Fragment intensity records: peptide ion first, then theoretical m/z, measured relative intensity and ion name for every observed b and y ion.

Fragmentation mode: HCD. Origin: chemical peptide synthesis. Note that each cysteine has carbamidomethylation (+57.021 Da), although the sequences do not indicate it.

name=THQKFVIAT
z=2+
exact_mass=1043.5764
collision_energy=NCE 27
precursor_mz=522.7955
Peak m/z | I % | Ion
120.066 | 44 | y1
191.103 | 65 | y2
239.114 | 100 | b2
304.187 | 9 | y3
321.672 | 3 | b5^2
367.172 | 24 | b3
371.206 | 31 | b6^2
427.748 | 68 | b7^2
463.266 | 92 | b8^2
472.272 | 46 | y8^2
495.267 | 10 | b4
550.324 | 2 | y5
642.336 | 17 | b5
678.419 | 15 | y6
741.404 | 81 | b6
806.477 | 49 | y7
854.488 | 83 | b7
925.525 | 24 | b8
943.536 | 3 | y8

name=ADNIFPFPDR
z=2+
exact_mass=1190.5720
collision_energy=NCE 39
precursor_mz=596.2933
Peak m/z | I % | Ion
175.119 | 71 | y1
187.071 | 21 | b2
301.114 | 49 | b3
316.164 | 4 | y5^2
387.199 | 21 | y3
414.198 | 7 | b4
534.267 | 10 | y4
631.320 | 100 | y5
778.388 | 55 | y6
891.472 | 4 | y7

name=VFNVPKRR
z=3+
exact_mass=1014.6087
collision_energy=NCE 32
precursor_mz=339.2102
Peak m/z | I % | Ion
175.119 | 60 | y1
278.688 | 36 | y4^2
328.222 | 11 | y5^2
385.243 | 42 | y6^2
458.777 | 100 | y7^2
556.368 | 36 | y4

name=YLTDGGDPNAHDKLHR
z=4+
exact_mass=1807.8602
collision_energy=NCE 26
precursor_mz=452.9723
Peak m/z | I % | Ion
175.119 | 7 | y1
277.155 | 17 | b2
312.178 | 3 | y2
363.197 | 41 | y9^3
378.202 | 3 | b3
401.539 | 3 | y10^3
403.225 | 5 | y6^2
425.262 | 3 | y3
438.744 | 7 | y7^2
439.553 | 3 | y12^3
477.896 | 3 | y13^3
493.229 | 1 | b4
495.765 | 12 | y8^2
511.578 | 7 | y14^3
544.291 | 100 | y9^2
550.251 | 1 | b5
553.357 | 8 | y4
601.805 | 8 | y10^2
607.272 | 1 | b6
630.316 | 16 | y11^2
658.826 | 62 | y12^2
668.384 | 4 | y5
716.340 | 27 | y13^2
722.299 | 1 | b7
766.864 | 3 | y14^2
805.443 | 8 | y6

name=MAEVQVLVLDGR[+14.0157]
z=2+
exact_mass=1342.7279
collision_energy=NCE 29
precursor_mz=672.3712
Peak m/z | I % | Ion
189.135 | 5 | y1
203.085 | 30 | b2
246.156 | 25 | y2
332.127 | 77 | b3
361.183 | 14 | y3
431.196 | 22 | b4
474.267 | 44 | y4
559.254 | 19 | b5
573.336 | 47 | y5
658.323 | 17 | b6
686.420 | 97 | y6
771.407 | 9 | b7
785.488 | 83 | y7
913.547 | 100 | y8
1012.615 | 41 | y9
1141.658 | 25 | y10
1212.695 | 4 | y11

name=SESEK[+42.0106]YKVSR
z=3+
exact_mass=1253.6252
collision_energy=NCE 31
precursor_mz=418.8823
Peak m/z | I % | Ion
175.119 | 11 | y1
217.082 | 34 | b2
245.161 | 2 | y4^2
262.151 | 24 | y2
326.692 | 5 | y5^2
361.219 | 37 | y3
411.745 | 54 | y6^2
476.267 | 18 | y7^2
489.314 | 50 | y4
519.783 | 100 | y8^2
584.304 | 7 | y9^2
652.378 | 73 | y5
822.483 | 35 | y6
951.526 | 3 | y7

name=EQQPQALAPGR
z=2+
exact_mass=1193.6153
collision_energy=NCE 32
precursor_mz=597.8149
Peak m/z | I % | Ion
175.119 | 2 | y1
232.140 | 1 | y2
258.108 | 15 | b2
329.193 | 36 | y3
386.167 | 8 | b3
400.230 | 29 | y4
405.235 | 24 | y8^2
513.314 | 15 | y5
584.352 | 18 | y6
712.410 | 7 | y7
809.463 | 100 | y8
937.521 | 12 | y9

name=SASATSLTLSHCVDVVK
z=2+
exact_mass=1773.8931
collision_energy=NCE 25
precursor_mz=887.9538
Peak m/z | I % | Ion
147.113 | 44 | y1
159.076 | 10 | b2
246.108 | 15 | b3
246.181 | 46 | y2
317.146 | 13 | b4
345.250 | 46 | y3
418.193 | 21 | b5
460.277 | 26 | y4
505.225 | 10 | b6
559.345 | 8 | y5
579.303 | 3 | y10^2
618.309 | 15 | b7
635.845 | 8 | y11^2
679.361 | 23 | y12^2
715.833 | 38 | b14^2
719.376 | 36 | y6
729.885 | 33 | y13^2
765.367 | 10 | b15^2
765.403 | 15 | y14^2
808.919 | 44 | y15^2
814.901 | 5 | b16^2
832.441 | 5 | b9
844.438 | 3 | y16^2
856.435 | 46 | y7
919.473 | 3 | b10
943.467 | 95 | y8
1056.551 | 59 | y9
1157.598 | 100 | y10
1216.563 | 8 | b12
1270.682 | 28 | y11
1315.631 | 13 | b13
1357.714 | 44 | y12
1430.658 | 36 | b14
1458.762 | 28 | y13
1529.726 | 33 | b15
1628.795 | 28 | b16

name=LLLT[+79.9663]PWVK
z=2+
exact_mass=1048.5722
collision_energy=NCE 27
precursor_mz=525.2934
Peak m/z | I % | Ion
147.113 | 8 | y1
227.175 | 58 | b2
246.181 | 3 | y2
340.259 | 3 | b3
412.209 | 18 | y6^2
432.261 | 2 | y3
468.751 | 18 | y7^2
529.313 | 36 | y4
710.327 | 13 | y5
823.411 | 100 | y6
936.495 | 26 | y7

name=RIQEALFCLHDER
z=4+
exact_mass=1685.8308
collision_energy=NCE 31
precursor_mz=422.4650
Peak m/z | I % | Ion
175.119 | 19 | y1
199.629 | 6 | b3^2
264.150 | 8 | b4^2
270.192 | 48 | b2
278.627 | 15 | y4^2
299.669 | 2 | b5^2
304.162 | 80 | y2
326.148 | 2 | y7^3
335.169 | 9 | y5^2
363.843 | 2 | y8^3
398.251 | 68 | b3
415.185 | 49 | y6^2
419.188 | 22 | y3
488.719 | 82 | y7^2
527.294 | 100 | b4
545.261 | 29 | y8^2
556.247 | 53 | y4
580.779 | 6 | y9^2
598.331 | 43 | b5
645.301 | 1 | y10^2
669.331 | 49 | y5
711.415 | 3 | b6
829.362 | 37 | y6
976.431 | 14 | y7